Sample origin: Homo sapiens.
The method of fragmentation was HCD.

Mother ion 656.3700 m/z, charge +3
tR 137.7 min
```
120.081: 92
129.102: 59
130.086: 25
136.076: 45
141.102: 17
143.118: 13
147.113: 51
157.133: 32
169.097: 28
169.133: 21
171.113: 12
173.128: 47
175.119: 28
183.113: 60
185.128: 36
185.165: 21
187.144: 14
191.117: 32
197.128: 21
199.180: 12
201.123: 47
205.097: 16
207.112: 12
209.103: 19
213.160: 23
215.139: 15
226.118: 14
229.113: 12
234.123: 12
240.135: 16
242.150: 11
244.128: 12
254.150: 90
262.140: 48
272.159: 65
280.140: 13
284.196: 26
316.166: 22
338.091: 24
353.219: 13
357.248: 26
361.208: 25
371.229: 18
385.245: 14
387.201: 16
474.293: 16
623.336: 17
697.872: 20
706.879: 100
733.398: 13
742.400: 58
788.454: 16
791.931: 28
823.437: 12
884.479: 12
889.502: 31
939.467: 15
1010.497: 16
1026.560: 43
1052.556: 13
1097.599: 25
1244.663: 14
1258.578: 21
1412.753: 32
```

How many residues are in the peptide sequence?
The peptide has 19 residues.

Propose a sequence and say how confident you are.
1) LSALVAPAFAHTSQVLVDK, 99%

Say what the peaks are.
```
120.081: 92 immonium F
129.102: 59 y_1-H2O+
130.086: 25 y_1-NH3+
136.076: 45 ?
141.102: 17 int(AP-CO)
143.118: 13 int(VA-CO)
147.113: 51 y_1+
157.133: 32 int(AL-CO)
169.097: 28 int(AP)
169.133: 21 ?
171.113: 12 int(VA)
173.128: 47 a_2+
175.119: 28 ?
183.113: 60 b_2-H2O+
185.128: 36 int(AL)
185.165: 21 int(LV-CO)
187.144: 14 ?
191.117: 32 ?
197.128: 21 ?
199.180: 12 ?
201.123: 47 b_2+
205.097: 16 ?
207.112: 12 ?
209.103: 19 int(AH)
213.160: 23 int(LV)
215.139: 15 ?
226.118: 14 ?
229.113: 12 ?
234.123: 12 ?
240.135: 16 int(APA)
242.150: 11 ?
244.128: 12 y_2-H2O+
254.150: 90 b_3-H2O+
262.140: 48 y_2+
272.159: 65 b_3+
280.140: 13 ?
284.196: 26 int(ALV)
316.166: 22 int(PAF)
338.091: 24 ?
353.219: 13 ?
357.248: 26 a_4+
361.208: 25 y_3+
371.229: 18 int(SALV)
385.245: 14 b_4+
387.201: 16 int(APAF)
474.293: 16 y_4+
623.336: 17 ?
697.872: 20 b_14++
706.879: 100 y_13++
733.398: 13 y_14-H2O++
742.400: 58 y_14++
788.454: 16 y_7+
791.931: 28 y_15++
823.437: 12 ?
884.479: 12 ?
889.502: 31 y_8+
939.467: 15 ?
1010.497: 16 ?
1026.560: 43 y_9+
1052.556: 13 ?
1097.599: 25 y_10+
1244.663: 14 y_11+
1258.578: 21 ?
1412.753: 32 y_13+
```

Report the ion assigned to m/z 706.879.
Peak at m/z 706.879, assigned y_13++: the last 13 residues (PAFAHTSQVLVDK), charge 2+.

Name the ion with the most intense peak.
m/z 706.879 is assigned as y_13++, that is, the last 13 residues (PAFAHTSQVLVDK), charge 2+.

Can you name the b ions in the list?
b2, b3, b4 and b14.